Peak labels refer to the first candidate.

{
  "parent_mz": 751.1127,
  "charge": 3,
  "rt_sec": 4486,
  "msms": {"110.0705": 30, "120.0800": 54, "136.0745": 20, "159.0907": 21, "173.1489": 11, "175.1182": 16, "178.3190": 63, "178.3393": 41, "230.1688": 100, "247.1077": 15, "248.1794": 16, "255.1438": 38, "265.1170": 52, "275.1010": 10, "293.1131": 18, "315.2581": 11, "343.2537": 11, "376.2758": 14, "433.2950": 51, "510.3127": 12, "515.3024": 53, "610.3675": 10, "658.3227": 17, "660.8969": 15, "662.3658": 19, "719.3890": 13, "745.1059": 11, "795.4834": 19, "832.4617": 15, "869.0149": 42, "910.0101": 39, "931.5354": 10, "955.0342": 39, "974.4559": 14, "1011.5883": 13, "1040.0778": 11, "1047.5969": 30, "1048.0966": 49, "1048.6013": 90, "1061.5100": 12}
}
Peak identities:
y1	376.2758
y2	433.2950
y5++	510.3127
y7++	610.3675
y8++	660.8969
y12++	869.0149
y14++	955.0342
b1	343.2537
b3	515.3024
b4	662.3658
b5	719.3890
b6	832.4617
b7	931.5354
b11++	795.4834
b13++	910.0101
a1	315.2581
prec-H2O+++	745.1059
Imm-F	120.0800
whole tag	230.1688
Ranking:
1. (+229.16)-IGDFGLVTSLK(+229.16)NDGK(+229.16): 99%
Modifications: a TMT 6/10/11-plex tag on the N-terminus, a TMT 6/10/11-plex tag on K11 and a TMT 6/10/11-plex tag on K15
Chemical formula: C93[13C]12H174N21[15N]3O29
Monoisotopic mass: 2250.3192 Da
Mass error: -1.3 ppm
Explained intensity: 48%
Cleavages seen: 11 of 14
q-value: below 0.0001
Protein match: Interferon-induced, double-stranded RNA-activated protein kinase (EIF2AK2, P19525)
Organism: Homo sapiens

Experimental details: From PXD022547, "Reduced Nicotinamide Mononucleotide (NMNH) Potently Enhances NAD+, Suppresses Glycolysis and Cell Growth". The sample comes from Homo sapiens. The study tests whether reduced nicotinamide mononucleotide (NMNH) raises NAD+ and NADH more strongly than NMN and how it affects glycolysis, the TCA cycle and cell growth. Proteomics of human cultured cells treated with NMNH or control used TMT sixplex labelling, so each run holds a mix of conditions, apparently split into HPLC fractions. Sample details: material: cultured cells. The digest was prepared with trypsin. Instrument: Orbitrap Fusion Lumos, HCD.